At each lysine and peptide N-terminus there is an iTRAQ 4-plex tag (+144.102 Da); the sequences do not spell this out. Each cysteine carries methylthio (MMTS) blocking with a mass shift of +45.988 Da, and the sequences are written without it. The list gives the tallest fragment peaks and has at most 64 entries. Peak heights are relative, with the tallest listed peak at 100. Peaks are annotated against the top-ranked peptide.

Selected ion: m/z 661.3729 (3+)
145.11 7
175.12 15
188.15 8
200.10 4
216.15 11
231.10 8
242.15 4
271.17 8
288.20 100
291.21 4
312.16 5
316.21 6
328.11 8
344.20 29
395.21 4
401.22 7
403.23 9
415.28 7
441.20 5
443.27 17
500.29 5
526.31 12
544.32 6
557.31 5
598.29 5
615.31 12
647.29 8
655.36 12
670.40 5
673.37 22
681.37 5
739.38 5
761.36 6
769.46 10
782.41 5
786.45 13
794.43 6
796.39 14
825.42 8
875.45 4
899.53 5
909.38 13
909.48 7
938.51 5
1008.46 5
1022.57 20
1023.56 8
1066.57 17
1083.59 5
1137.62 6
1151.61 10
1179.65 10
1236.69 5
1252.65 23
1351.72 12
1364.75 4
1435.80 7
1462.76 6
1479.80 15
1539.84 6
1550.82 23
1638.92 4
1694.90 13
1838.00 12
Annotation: 175.12 y(1); 288.20 y(2); 403.23 y(3); 615.31 y(5); 1083.59 y(10); 1539.84 y(14); 1638.92 y(15); 216.15 b(1); 344.20 b(2); 443.27 b(3); 544.32 b(4); 673.37 b(5); 786.45 b(6); 899.53 b(7); 1694.90 b(15); 271.17 y(2)-NH3; 598.29 y(5)-NH3; 825.42 y(7)-NH3; 938.51 y(8)-NH3; 1066.57 y(10)-NH3; 1179.65 y(11)-NH3; 526.31 b(4)-H2O; 655.36 b(5)-H2O; 188.15 a(1); 316.21 a(2); 415.28 a(3); 231.10 int TE; 242.15 int IGA; 328.11 int PDD; 145.11 whole tag
Best match: AQVTELIGAIARPDDIR
P(correct): 0.99
PTMs: only the fixed ones
Formula: C83[13C]3H148N25[15N]O27
Monoisotopic mass: 1981.1078 Da
Precursor error: -5.5 ppm
Stretches of unproven order: G8-R12, P13-D14

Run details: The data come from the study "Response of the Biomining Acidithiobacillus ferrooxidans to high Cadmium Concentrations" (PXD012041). The sample originates from Acidithiobacillus ferrooxidans ATCC 53993. Sample details: strain: ATCC 53993; material: cells; itraq mix: control (114), adapted to 100 mM CdSO4 (115), 60 min shock in 75 mM CdSO4 (116). Protease: trypsin. Instrument = TripleTOF 5600.